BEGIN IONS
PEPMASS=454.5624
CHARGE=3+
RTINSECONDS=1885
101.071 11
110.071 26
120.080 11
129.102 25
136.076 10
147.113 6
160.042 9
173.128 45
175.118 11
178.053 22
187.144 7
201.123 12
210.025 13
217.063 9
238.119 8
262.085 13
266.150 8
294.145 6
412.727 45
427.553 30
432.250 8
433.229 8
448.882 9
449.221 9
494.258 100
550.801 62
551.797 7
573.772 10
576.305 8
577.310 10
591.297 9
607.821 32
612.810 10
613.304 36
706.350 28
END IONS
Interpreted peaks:
- 175.12: y1 +R
- 412.73: y7 2+
- 494.26: y8 2+ +Y
- 550.80: y9 2+ +L
- 607.82: y10 2+ +N
- 262.09: b2 +M(+15.99)N
- 433.23: parent-CH4SO 3+
- 448.88: parent-NH3 3+
- 110.07: immonium H
- 136.08: immonium Y
- 449.22: parent-NH3 3+ isotope
Call: M(+15.99)NLYGLHEGRR, almost certain
Mods: oxidation on M1
Formula: C57H92N20O17S
Monoisotopic mass: 1360.6670 Da
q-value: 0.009
Neutral mass: 1360.665 Da
Order not shown by the fragments: G5-R10

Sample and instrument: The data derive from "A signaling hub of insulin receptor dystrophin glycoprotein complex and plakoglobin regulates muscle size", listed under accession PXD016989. Source organism: Mus musculus. Conditions of this sample: extract: anion exchange (Resource Q) protein complex fraction, SDS-PAGE lane in-gel digest. Protease for the digest: trypsin. Setup: Q Exactive, HCD.